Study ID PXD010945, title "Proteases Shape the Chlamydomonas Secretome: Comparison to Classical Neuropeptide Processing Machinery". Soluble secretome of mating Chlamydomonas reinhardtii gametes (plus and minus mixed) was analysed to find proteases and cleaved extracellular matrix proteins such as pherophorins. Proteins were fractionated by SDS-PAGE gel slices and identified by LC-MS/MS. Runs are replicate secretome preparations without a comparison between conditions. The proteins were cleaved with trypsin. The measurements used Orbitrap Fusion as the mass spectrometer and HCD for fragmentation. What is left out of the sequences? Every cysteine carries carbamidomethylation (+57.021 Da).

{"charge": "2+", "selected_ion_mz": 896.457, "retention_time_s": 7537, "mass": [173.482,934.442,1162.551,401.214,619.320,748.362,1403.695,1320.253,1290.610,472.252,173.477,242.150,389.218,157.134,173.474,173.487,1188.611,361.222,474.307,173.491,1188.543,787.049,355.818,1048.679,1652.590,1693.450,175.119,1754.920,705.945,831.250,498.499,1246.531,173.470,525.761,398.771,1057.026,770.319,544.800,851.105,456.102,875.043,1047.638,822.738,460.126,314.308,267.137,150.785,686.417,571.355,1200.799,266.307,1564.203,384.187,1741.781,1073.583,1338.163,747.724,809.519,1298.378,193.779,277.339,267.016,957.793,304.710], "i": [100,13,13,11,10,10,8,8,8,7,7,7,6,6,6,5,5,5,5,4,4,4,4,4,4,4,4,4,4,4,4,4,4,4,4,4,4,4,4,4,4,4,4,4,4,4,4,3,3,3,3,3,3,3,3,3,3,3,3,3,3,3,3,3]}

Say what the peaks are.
{"175.119": "y1 +R", "401.214": "y3 +PE", "472.252": "y4 +A", "619.320": "y5 +F", "748.362": "y6 +E", "934.442": "y7 +W", "1162.551": "y9 +DL", "1290.610": "y10 +Q", "1403.695": "y11 +L", "242.150": "b3 +ALG", "389.218": "b4 +F", "384.187": "y3-NH3", "157.134": "a2", "361.222": "a4"}

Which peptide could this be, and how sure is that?
ALGFLQDLWEFAPER (99%)